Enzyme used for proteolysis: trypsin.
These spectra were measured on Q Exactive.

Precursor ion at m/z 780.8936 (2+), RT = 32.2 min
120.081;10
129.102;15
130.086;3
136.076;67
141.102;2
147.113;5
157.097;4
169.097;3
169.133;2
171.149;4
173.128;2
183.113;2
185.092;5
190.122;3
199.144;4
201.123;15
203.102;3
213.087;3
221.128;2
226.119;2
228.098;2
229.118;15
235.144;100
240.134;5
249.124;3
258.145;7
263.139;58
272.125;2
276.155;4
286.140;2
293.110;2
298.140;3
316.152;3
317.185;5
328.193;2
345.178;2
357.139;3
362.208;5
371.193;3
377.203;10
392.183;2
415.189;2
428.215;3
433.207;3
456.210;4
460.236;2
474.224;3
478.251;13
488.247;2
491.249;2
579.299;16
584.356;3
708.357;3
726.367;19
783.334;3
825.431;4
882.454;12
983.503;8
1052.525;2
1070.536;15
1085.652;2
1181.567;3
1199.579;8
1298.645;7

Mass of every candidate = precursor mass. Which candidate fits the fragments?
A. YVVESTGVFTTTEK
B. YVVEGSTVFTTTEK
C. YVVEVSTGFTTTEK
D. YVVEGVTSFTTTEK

The answer is A, YVVESTGVFTTTEK.

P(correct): 99%
Peak assignments:
147.113 → y1
276.155 → y2
377.203 → y3
478.251 → y4
579.299 → y5
726.367 → y6
825.431 → y7
882.454 → y8
983.503 → y9
1070.536 → y10
1199.579 → y11
1298.645 → y12
263.139 → b2
362.208 → b3
491.249 → b4
129.102 → y1-H2O
130.086 → y1-NH3
258.145 → y2-H2O
460.236 → y4-H2O
708.357 → y6-H2O
1052.525 → y10-H2O
1181.567 → y11-H2O
235.144 → a2
157.097 → int. GV
171.149 → int. VV-CO
185.092 → int. TT-H2O
199.144 → int. VV
201.123 → int. VE-CO
203.102 → int. TT
221.128 → int. FT-CO
229.118 → int. VE
249.124 → int. FT
298.140 → int. VES-H2O
316.152 → int. VES
345.178 → int. STGV
120.081 → imm F
136.076 → imm Y